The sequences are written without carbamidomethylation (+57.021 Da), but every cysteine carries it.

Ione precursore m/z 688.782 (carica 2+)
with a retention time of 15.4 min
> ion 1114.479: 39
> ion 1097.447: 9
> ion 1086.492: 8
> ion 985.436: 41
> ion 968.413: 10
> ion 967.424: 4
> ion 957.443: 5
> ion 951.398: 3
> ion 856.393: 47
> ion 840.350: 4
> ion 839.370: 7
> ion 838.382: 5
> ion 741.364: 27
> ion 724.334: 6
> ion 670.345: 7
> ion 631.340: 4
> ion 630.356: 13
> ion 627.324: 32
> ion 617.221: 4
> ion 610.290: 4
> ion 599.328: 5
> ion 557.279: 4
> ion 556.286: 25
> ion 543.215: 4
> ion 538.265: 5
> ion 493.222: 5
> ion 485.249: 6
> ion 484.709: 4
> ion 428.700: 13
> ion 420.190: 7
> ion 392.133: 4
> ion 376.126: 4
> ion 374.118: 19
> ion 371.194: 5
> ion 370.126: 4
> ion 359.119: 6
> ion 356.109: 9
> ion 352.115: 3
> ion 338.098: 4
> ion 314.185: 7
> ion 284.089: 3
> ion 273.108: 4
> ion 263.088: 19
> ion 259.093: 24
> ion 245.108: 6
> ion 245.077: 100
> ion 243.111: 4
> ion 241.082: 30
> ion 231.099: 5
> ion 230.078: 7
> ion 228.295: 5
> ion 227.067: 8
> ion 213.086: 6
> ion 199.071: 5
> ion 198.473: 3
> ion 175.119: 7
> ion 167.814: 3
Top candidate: KGQGGGAANDEEED
Confidence in the match: 99%
Modifications: none; Molecular formula: C52H81N17O27; Calculated mass: 1375.5488 Da; Explained intensity: 80%; Bonds covered: 8 of 13; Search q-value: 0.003; Protein's organism: Bombyx mori; Neutral mass: 1375.549 Da
Ion assignments: 230.078 (ND internal) | 231.099 (EE-CO internal) | 241.082 (EE-H2O internal) | 243.111 (GQG internal) | 245.077 (y2-H2O+) | 259.093 (EE internal) | 263.088 (y2+) | 314.185 (b3+) | 359.119 (NDE internal) | 374.118 (y3-H2O+) | 392.133 (y3+) | 420.190 (b10-NH3++) | 428.700 (b10++) | 484.709 (b11-NH3++) | 485.249 (b6+) | 493.222 (b11++) | 556.286 (b7+) | 599.328 (a8+) | 627.324 (b8+) | 724.334 (b9-NH3+) | 741.364 (b9+) | 838.382 (b10-H2O+) | 839.370 (b10-NH3+) | 856.393 (b10+) | 957.443 (a11+) | 967.424 (b11-H2O+) | 968.413 (b11-NH3+) | 985.436 (b11+) | 1086.492 (a12+) | 1097.447 (b12-NH3+) | 1114.479 (b12+)

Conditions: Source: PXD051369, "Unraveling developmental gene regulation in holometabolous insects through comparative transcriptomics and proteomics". Sample organism: Bombyx mori. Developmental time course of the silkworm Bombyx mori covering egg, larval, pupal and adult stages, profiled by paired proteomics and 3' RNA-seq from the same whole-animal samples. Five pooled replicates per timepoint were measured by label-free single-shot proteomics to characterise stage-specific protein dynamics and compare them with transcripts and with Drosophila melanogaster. The proteins underwent trypsin digestion. Instrument: Orbitrap Exploris 480 (fragmentation by HCD).